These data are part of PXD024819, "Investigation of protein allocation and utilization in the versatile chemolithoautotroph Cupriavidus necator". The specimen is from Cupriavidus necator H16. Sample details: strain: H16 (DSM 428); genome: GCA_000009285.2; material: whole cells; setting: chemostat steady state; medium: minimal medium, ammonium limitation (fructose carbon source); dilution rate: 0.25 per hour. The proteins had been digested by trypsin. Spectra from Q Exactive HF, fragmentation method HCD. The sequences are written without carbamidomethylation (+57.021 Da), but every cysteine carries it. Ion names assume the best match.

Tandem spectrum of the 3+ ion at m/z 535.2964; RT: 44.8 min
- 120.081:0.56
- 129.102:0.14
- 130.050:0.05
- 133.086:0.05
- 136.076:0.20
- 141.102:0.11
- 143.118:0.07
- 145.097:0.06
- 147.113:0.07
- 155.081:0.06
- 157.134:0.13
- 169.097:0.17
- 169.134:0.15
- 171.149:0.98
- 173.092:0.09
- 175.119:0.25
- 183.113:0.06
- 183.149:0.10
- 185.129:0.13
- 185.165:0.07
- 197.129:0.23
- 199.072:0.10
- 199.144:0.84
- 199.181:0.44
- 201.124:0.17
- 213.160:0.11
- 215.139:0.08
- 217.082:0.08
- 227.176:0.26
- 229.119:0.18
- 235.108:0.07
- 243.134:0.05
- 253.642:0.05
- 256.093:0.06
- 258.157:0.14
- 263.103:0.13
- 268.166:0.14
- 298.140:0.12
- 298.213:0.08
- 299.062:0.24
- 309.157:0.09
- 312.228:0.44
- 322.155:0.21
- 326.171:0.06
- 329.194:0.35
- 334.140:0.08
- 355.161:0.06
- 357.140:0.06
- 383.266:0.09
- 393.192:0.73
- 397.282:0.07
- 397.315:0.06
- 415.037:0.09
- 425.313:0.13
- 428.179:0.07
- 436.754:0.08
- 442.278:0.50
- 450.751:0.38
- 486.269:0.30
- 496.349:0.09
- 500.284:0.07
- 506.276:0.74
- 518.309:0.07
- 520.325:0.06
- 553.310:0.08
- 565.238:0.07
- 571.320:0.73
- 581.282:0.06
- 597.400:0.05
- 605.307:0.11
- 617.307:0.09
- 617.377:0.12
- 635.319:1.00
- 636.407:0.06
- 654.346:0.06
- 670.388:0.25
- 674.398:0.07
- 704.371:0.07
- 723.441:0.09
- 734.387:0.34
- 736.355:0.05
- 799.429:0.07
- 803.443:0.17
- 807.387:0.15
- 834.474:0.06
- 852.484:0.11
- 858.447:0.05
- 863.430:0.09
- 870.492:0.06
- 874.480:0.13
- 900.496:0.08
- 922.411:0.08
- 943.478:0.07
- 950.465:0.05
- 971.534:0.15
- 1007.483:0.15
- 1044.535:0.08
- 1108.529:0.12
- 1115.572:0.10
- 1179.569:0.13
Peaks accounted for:
ion	m/z
y1 +R	175.119
y2 +M[Oxidation]	322.155
y3 +A	393.192
y4 +I	506.276
y4(2+)	253.642
y5 +E	635.319
y6 +V	734.387
y7 +E	863.430
y8 +S	950.465
y9 +G	1007.483
y10 +T	1108.529
y11 +A	1179.569
b2 +VV	199.144
b3 +L	312.228
b4 +I	425.313
b5 +A	496.349
b6 +T	597.400
b9 +GSE	870.492
y2-CH4SO	258.157
y3-CH4SO	329.194
y4-CH4SO	442.278
y5-CH4SO	571.320
y5-H2O	617.307
y5-H2O(2+)	309.157
y6-CH4SO	670.388
y7-CH4SO	799.429
y10-CH4SO	1044.535
y11-CH4SO	1115.572
y11-H2O(2+)	581.282
b7-H2O	636.407
b8-H2O	723.441
b9-H2O	852.484
a2	171.149
a4	397.315
internal AT-CO	145.097
internal AT-H2O	155.081
internal IA-CO	157.134
internal AT	173.092
internal IA	185.129
internal VL-CO	185.165
internal SE-H2O	199.072
internal LI-CO	199.181
internal EV-CO	201.124
internal VL	213.160
internal EI-CO	215.139
internal SE	217.082
internal LI	227.176
internal EV	229.119
internal EI	243.134
internal LIA	298.213
internal VLIA	397.282
Likeliest peptide: VVLIATGSEVEIAM[Oxidation]R
Reliability: confident
Mods: oxidation on M14 | Chemical formula: C69H122N18O23S | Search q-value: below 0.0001 | Protein match: Transketolase, chromosomal (cbbTC, P21725) | Location: 557-571 | Protein's organism: Cupriavidus necator | Neutral mass: 1602.867 Da | Residues whose order the peaks leave open: none